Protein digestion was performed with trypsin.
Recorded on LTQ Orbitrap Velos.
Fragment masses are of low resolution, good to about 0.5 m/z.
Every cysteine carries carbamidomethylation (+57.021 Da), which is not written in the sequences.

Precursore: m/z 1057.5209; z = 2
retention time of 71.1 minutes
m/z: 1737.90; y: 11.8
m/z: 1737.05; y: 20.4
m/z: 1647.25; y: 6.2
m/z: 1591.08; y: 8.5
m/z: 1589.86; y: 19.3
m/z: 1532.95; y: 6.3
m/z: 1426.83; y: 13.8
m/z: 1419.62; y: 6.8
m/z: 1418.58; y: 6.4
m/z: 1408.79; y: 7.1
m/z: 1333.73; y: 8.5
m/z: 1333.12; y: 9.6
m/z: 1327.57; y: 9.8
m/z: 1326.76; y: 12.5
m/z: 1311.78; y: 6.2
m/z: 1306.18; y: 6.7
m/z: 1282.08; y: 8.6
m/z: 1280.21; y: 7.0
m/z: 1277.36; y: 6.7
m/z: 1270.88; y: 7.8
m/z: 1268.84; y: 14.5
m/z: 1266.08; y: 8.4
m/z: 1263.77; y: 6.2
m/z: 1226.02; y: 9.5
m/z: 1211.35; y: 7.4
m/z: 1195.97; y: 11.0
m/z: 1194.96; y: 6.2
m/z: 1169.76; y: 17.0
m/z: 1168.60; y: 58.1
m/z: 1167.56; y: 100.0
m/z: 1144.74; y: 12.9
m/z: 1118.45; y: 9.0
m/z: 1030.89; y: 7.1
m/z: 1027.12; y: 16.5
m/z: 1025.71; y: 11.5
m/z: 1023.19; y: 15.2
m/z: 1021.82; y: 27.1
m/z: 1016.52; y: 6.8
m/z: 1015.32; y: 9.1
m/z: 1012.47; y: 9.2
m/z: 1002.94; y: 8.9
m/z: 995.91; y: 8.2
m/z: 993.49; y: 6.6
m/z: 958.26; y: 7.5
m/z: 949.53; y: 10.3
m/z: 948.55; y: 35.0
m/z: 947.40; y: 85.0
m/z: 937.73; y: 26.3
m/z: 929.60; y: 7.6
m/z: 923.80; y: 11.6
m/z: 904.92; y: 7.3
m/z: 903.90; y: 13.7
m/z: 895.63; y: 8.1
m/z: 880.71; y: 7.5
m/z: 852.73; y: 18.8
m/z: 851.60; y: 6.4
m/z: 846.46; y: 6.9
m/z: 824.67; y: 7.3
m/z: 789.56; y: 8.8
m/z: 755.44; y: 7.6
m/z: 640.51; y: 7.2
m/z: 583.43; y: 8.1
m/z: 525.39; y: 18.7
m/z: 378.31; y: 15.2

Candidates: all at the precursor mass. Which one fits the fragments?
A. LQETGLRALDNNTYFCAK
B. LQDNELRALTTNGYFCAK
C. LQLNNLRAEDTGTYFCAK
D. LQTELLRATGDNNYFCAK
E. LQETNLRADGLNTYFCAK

C, LQLNNLRAEDTGTYFCAK. Match counts for b and y ions: 8 for A, 6 for B, 15 for C, 6 for D and 9 for E.

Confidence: near certain
What each peak is: {"378.31": "y3+", "525.39": "y4+", "583.43": "b5+", "789.56": "y6+", "824.67": "a7+", "846.46": "y7+", "852.73": "b7+", "880.71": "y15++", "895.63": "a8+", "923.80": "b8+", "929.60": "y8-H2O+", "947.40": "y8+", "948.55": "y8+ M+1", "1167.56": "b10+", "1168.60": "b10+ M+1", "1268.84": "b11+", "1408.79": "b13-H2O+", "1418.58": "y12+", "1419.62": "y12+ M+1", "1426.83": "b13+", "1589.86": "b14+", "1737.05": "b15+", "1737.90": "b15+ M+1"}